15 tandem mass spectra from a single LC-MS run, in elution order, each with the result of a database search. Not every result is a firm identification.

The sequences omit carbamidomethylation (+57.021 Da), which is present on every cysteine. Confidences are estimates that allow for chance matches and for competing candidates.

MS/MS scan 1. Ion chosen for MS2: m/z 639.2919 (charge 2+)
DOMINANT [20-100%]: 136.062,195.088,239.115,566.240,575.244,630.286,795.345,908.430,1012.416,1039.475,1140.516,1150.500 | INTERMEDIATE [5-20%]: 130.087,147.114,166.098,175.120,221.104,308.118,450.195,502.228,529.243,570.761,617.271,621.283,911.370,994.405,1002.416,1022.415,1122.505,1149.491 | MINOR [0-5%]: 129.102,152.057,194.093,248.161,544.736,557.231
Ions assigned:
  147.114 y1
  248.161 y2
  795.345 y6
  908.430 y7
  1039.475 y8
  1140.516 y9
  570.761 y9++
  239.115 b2
  450.195 b7++
  566.240 b9++
  129.102 y1-H2O
  130.087 y1-NH3
  1122.505 y9-H2O
  221.104 b2-H2O
  1012.416 b8-H2O
  557.231 b9-H2O++
  630.286 p-H2O++
Ranked matches:
#1 HTMLHEQMTK plus a sodium ion in place of a proton (+21.982 Da), site not determined (highly likely, 90%)
Taxon: Brucella abortus

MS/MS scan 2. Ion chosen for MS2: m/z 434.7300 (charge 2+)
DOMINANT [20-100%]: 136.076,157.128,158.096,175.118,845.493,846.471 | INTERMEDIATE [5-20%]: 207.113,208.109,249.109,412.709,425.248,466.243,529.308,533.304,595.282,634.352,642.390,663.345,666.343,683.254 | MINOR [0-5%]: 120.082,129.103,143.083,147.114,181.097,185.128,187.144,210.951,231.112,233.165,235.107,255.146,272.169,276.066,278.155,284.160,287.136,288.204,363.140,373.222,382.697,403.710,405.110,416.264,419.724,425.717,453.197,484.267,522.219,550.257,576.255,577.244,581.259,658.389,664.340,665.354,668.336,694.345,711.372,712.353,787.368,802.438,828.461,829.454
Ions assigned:
  175.118 y1
  288.204 y2
  416.264 y3
  453.197 b4
  581.259 b5
  694.345 b6
  550.257 y4-NH3
  663.345 y5-NH3
  382.697 y6-NH3++
  284.160 b3-H2O
  666.343 a6
  425.717 p-H2O++
Ranked matches:
#1 STIEQIR and a sodium ion in place of a proton (+21.982 Da), position not fixed by the fragments (highly likely, 85%)
Taxon: Brucella abortus

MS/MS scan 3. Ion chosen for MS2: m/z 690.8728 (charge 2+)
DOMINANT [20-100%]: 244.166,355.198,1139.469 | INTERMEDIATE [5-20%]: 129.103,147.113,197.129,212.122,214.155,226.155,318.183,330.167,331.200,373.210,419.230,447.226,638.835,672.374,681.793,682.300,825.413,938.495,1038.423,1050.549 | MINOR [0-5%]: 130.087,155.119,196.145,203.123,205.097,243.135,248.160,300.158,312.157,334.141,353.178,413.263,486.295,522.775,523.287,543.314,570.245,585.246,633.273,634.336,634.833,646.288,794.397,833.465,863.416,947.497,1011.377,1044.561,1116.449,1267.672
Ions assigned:
  147.113 y1
  331.200 y3
  825.413 y8
  938.495 y9
  1267.672 y12
  634.336 y12++
  330.167 b3
  794.397 b7
  1050.549 b10
  129.103 y1-H2O
  130.087 y1-NH3
  312.157 b3-H2O
  634.833 y12++ isotope
Ranked matches:
#1 ISEILTDGAKPSK plus a sodium ion in place of a proton (+21.982 Da), site not determined (highly likely, 90%)
Taxon: Brucella abortus

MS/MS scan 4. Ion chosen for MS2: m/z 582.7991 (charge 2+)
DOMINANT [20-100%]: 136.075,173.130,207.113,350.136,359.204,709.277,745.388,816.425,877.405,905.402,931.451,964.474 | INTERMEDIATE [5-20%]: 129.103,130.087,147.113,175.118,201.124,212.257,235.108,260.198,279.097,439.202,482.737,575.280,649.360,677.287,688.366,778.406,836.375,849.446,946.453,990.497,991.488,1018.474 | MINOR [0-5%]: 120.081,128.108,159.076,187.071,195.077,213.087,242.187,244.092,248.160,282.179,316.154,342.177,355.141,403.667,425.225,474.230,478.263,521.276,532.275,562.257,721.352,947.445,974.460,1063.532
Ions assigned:
  147.113 y1
  260.198 y2
  778.406 y7
  849.446 y8
  425.225 y8++
  964.474 y9
  482.737 y9++
  1063.532 y10
  532.275 y10++
  201.124 b2
  316.154 b3
  709.277 b7
  905.402 b9
  1018.474 b10
  129.103 y1-H2O
  130.087 y1-NH3
  242.187 y2-H2O
  946.453 y9-H2O
  947.445 y9-NH3
  474.230 y9-NH3++
  173.130 a2
  877.405 a9
  159.076 internal-DA-CO
  187.071 internal-DA
Ranked matches:
#1 TVDAEGNPVLK and a sodium ion in place of a proton (+21.982 Da), position not fixed by the fragments (highly likely, 90%)
Taxon: Brucella abortus

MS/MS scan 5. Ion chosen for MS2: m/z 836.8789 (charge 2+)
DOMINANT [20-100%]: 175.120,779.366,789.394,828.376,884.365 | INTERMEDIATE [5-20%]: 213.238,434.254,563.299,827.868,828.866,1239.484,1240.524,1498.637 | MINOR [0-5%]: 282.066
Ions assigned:
  175.120 y1
  434.254 y3
  563.299 y4
  789.394 y6
  884.365 b9
  1498.637 b14
  827.868 p-H2O++
Ranked matches:
#1 DSSLVSASDPEEMKR + a sodium ion in place of a proton (+21.982 Da) (site open) (about even, 40%)

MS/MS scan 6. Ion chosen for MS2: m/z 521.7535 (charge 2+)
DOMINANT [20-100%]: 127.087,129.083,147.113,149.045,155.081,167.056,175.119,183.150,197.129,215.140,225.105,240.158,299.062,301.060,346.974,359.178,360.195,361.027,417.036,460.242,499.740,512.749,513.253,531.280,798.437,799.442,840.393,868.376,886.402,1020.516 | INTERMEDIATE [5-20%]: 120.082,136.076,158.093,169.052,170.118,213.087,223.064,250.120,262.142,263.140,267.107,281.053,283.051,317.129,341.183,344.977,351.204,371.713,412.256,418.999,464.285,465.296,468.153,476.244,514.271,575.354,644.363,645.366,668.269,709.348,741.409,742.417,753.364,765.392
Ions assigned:
  175.119 y1
  575.354 y5
  317.129 b3
  468.153 b4
  668.269 b6
  158.093 y1-NH3
  709.348 y6-NH3
  512.749 p-H2O++
  513.253 p-H2O++ isotope
Ranked matches:
#1 CGVEVTLSR with a sodium ion in place of a proton (+21.982 Da) (unlocalised) (about even, 40%)

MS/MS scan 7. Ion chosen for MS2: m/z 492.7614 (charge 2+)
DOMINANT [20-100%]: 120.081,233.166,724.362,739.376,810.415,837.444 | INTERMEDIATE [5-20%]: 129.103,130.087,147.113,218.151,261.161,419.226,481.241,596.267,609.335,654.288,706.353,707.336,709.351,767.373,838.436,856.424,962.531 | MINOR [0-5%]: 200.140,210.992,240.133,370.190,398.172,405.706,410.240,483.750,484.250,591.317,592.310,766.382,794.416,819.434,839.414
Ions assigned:
  147.113 y1
  218.151 y2
  724.362 y7
  837.444 y8
  419.226 y8++
  261.161 b2
  398.172 b3
  654.288 b6
  767.373 b7
  129.103 y1-H2O
  130.087 y1-NH3
  200.140 y2-H2O
  706.353 y7-H2O
  707.336 y7-NH3
  819.434 y8-H2O
  233.166 a2
  739.376 a7
  484.250 p-NH3++
  120.081 F immonium
Ranked matches:
#1 FLDQAGIAK + a sodium ion in place of a proton (+21.982 Da) (site open) (highly likely, 90%)
Taxon: Brucella abortus

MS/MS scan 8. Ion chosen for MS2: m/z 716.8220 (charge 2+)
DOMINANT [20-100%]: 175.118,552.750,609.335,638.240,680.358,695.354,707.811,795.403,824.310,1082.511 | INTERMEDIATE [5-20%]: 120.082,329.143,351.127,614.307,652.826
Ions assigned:
  175.118 y1
  609.335 y5
  795.403 y7
  1082.511 y10
  351.127 b3
  638.240 b6
  824.310 b8
  707.811 p-H2O++
  120.082 F immonium
Ranked matches:
#1 VNDATDADSLFSR and a sodium ion in place of a proton (+21.982 Da), position not fixed by the fragments (about even, 40%)

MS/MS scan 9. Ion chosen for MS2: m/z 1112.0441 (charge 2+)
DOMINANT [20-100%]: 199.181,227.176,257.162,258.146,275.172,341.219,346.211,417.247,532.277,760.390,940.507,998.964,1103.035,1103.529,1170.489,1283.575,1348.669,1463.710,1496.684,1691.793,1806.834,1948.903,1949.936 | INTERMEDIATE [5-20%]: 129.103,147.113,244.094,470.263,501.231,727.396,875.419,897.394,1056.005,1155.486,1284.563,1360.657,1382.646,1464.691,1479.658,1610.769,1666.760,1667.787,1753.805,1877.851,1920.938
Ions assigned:
  147.113 y1
  275.172 y2
  346.211 y3
  417.247 y4
  532.277 y5
  760.390 y7
  875.419 y8
  1170.489 y11
  1283.575 y12
  1382.646 y13
  1496.684 y14
  1666.760 y16
  1753.805 y17
  998.964 y19++
  227.176 b2
  341.219 b3
  470.263 b4
  727.396 b7
  940.507 b9
  1348.669 b13
  1463.710 b14
  1691.793 b16
  1806.834 b17
  1877.851 b18
  1948.903 b19
  129.103 y1-H2O
  257.162 y2-H2O
  258.146 y2-NH3
  1479.658 y14-NH3
  199.181 a2
  1103.035 p-H2O++
  1103.529 p-NH3++
  244.094 internal-NE
Ranked matches:
#1 IINESGLNVISADDLDDAAQK, carrying a sodium ion in place of a proton (+21.982 Da) at an undetermined site (highly likely, 90%)
Taxon: Brucella abortus

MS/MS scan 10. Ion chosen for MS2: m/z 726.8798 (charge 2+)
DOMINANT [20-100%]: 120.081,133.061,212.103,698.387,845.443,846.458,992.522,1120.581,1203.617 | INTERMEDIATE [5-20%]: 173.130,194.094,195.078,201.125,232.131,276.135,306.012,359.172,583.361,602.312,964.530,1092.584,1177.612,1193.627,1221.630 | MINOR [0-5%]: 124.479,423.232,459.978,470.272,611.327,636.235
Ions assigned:
  133.061 y1
  232.131 y2
  470.272 b4
  583.361 b5
  698.387 b6
  845.443 b7
  423.232 b7++
  992.522 b8
  1120.581 b9
  1221.630 b10
  611.327 b10++
  1203.617 b10-H2O
  602.312 b10-H2O++
  964.530 a8
  1092.584 a9
  173.130 internal-TV-CO
  201.125 internal-TV
  276.135 internal-FQ
  120.081 F immonium
Ranked matches:
#1 RLEALDFFQTVN (almost certain, 99%)
Mods: none
Matched intensity: 83%
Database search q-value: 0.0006
Taxon: Brucella abortus

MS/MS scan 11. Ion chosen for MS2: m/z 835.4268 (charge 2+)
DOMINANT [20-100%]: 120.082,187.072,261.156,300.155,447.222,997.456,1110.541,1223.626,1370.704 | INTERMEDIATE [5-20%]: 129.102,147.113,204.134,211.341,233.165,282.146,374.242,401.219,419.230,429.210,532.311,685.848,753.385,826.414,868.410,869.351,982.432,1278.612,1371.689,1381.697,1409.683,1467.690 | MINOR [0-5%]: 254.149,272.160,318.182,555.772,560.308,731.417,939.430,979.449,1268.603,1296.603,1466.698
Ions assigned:
  147.113 y1
  204.134 y2
  261.156 y3
  374.242 y4
  731.417 y8
  868.410 y9
  997.456 y10
  1110.541 y11
  555.772 y11++
  1223.626 y12
  1370.704 y13
  685.848 y13++
  187.072 b2
  300.155 b3
  447.222 b4
  560.308 b5
  939.430 b8
  1296.603 b12
  1409.683 b13
  1466.698 b14
  129.102 y1-H2O
  979.449 y10-H2O
  282.146 b3-H2O
  429.210 b4-H2O
  1278.612 b12-H2O
  272.160 a3
  419.230 a4
  532.311 a5
  1381.697 a13
  826.414 p-H2O++
  318.182 internal-GLF
  120.082 F immonium
  1467.690 b14 isotope
Ranked matches:
#1 EGLFIIEDAAQSIGGK with a sodium ion in place of a proton (+21.982 Da) (unlocalised) (highly likely, 90%)
Taxon: Brucella abortus

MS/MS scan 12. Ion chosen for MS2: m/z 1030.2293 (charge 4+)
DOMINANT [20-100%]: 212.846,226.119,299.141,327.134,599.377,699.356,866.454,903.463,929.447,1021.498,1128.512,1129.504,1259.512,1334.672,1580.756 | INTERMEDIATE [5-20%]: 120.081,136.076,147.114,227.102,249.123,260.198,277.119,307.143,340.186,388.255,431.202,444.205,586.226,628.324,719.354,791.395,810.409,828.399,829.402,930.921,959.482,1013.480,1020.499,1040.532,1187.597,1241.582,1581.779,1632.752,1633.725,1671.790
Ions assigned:
  147.114 y1
  307.143 y2
  444.205 y3
  628.324 y5
  699.356 y6
  828.399 y7
  1013.480 y9
  1128.512 y10
  1241.582 y11
  1580.756 y14
  277.119 b2
  249.123 a2
  340.186 internal-PEL
  120.081 F immonium
  829.402 y7 isotope
Ranked matches:
#1 FEATGTGLNTCQQGAQMAHMDTIAPELLDNAEAALHCK via the M+3 peak (highly likely, 90%)
Mods: only the fixed ones
Matched intensity: 24%
Taxon: Brucella abortus

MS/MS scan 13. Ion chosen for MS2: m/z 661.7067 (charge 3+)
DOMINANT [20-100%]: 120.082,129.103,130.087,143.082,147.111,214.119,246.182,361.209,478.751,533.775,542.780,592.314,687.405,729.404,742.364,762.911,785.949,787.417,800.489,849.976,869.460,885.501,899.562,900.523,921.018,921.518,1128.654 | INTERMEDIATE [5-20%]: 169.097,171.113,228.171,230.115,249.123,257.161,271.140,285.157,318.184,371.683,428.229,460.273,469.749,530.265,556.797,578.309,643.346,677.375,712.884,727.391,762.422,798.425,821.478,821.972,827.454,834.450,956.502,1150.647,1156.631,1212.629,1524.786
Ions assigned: none
Ranked matches: not identified

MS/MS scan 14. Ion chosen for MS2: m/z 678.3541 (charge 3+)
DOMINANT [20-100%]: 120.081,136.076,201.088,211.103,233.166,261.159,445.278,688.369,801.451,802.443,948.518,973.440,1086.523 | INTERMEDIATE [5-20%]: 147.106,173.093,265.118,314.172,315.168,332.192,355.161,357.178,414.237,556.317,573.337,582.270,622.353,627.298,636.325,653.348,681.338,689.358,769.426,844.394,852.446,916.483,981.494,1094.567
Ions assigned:
  622.353 y5
  769.426 y6
  916.483 y7
  201.088 b2
  314.172 b3
  173.093 a2
  355.161 internal-PQE
  120.081 F immonium
  136.076 Y immonium
Ranked matches:
#1 AELIYTAPQEFFFTQVK via the M+1 peak (more likely than not, 80%)

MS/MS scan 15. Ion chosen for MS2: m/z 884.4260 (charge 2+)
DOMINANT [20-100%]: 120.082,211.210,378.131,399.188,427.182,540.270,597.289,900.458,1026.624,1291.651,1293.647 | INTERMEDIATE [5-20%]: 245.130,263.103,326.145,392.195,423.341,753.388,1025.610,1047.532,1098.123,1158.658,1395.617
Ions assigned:
  753.388 y6
  900.458 y7
  1047.532 y8
  1291.651 y10
  263.103 b2
  378.131 b3
  245.130 internal-PF
  392.195 internal-PFF
  427.182 internal-DDVP
  120.082 F immonium
Ranked matches:
#1 FDDVPFFFYSSQLR (highly likely, 90%)
Mods: none
Matched intensity: 51%
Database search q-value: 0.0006
Taxon: Brucella abortus

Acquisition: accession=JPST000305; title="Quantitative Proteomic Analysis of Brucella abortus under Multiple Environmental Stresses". The analysed material came from Brucella abortus. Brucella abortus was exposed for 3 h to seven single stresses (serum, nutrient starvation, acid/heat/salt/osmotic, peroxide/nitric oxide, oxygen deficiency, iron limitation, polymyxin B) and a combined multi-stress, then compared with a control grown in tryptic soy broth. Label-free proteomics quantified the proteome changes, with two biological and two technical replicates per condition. Experimental condition: strain: 104-M; material: cells. Protease for the digest: trypsin. Note that the instrument was Q Exactive.